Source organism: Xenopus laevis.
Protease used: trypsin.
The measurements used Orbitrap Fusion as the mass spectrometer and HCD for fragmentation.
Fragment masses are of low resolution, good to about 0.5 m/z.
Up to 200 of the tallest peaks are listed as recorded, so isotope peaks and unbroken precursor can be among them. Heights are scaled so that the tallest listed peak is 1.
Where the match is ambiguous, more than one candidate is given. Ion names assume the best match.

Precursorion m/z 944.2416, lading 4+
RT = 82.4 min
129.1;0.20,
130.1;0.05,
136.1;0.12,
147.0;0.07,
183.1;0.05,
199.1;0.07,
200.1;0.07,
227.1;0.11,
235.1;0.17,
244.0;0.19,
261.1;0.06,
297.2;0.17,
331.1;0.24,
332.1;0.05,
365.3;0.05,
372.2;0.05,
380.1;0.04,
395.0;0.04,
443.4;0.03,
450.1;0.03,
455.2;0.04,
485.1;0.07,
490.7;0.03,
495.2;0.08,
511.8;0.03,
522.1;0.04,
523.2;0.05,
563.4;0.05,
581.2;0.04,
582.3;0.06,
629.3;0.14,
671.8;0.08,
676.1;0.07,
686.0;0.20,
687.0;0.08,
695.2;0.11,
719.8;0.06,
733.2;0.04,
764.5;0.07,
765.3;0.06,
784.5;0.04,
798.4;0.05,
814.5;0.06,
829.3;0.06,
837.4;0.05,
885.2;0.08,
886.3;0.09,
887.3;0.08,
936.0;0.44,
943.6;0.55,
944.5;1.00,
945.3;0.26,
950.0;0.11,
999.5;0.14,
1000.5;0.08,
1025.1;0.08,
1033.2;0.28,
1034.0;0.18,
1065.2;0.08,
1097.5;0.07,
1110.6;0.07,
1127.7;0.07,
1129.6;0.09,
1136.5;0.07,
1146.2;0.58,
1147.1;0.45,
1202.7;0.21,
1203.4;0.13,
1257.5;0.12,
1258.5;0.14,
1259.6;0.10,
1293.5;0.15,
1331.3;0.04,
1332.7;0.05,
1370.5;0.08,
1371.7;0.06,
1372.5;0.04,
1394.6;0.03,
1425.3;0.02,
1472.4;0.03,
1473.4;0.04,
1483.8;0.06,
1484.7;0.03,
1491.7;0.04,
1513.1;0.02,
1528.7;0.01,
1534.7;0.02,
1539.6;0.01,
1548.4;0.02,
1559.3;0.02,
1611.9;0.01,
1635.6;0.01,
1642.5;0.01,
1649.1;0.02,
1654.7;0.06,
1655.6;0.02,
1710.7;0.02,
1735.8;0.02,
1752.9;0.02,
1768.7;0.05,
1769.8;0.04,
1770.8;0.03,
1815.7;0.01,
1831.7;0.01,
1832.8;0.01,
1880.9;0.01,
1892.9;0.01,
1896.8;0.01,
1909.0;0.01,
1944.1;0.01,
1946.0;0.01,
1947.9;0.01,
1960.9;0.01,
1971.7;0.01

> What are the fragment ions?
147.0,y1 +K
331.1,y3 +PS
581.2,y5 +SY
695.2,y6 +N
1257.5,y11
1768.7,y16
1896.8,y17 +K
1033.2,y19++ +PA
1097.5,y20++ +E
1146.2,y21++ +P
764.5,y21+++
1202.7,y22++ +L
1649.1,y31++
235.1,b2 +SF
676.1,b6
886.3,b8 +PL
999.5,b9 +L
1370.5,b13
686.0,b13++
1483.8,b14 +L
1065.2,b30+++
129.1,y1-H2O
1654.7,y15-NH3
450.1,a4
629.3,b12++ or y11++
136.1,immonium Y
1000.5,b9 M+1
1371.7,b13 M+1
1484.7,b14 M+1
1655.6,y15-NH3 M+1
1769.8,y16 M+1

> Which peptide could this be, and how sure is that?
- SFDKPTPLLSGNILPEPAKPAQSQSQLSFNSYPSK: high

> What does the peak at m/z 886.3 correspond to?
What appears at m/z 886.3 is b8, namely the first 8 residues (SFDKPTPL), charge 1+.

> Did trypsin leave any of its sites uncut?
It has none.

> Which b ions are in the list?
b2, b6, b8, b9, b13, b14 and b30.